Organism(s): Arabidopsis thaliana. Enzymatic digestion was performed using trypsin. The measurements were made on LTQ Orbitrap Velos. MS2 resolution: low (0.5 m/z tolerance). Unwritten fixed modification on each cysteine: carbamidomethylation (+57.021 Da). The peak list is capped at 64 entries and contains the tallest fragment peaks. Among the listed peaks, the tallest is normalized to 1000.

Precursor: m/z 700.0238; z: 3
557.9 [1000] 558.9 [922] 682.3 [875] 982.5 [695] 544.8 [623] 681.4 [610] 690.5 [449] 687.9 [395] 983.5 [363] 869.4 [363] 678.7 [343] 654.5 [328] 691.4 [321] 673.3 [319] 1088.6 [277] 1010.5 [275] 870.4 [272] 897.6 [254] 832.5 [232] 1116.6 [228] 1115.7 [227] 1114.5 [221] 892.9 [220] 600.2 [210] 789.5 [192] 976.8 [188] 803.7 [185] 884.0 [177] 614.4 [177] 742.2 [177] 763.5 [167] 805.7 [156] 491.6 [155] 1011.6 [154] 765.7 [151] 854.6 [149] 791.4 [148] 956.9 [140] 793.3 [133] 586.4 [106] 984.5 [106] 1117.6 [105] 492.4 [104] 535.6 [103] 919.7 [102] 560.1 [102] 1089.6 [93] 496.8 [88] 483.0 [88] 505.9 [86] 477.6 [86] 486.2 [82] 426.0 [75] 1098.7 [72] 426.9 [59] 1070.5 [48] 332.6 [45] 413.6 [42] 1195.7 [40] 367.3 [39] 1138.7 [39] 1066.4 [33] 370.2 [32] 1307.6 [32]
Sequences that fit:
- KFETLSYLPDLTDSELAK[Formyl] 0.25
- KFETLSYLPDLTDS[Formyl]ELAK 0.10
Ions assigned (best match): 654.5 b11++ | 690.5 y6+ | 791.4 y7+ | 869.4 b7+ | 982.5 b8+ | 983.5 b8+ iso1 | 1098.7 y10-H2O+ | 1116.6 y10+ | 1117.6 y10+ iso1 | 1307.6 b11+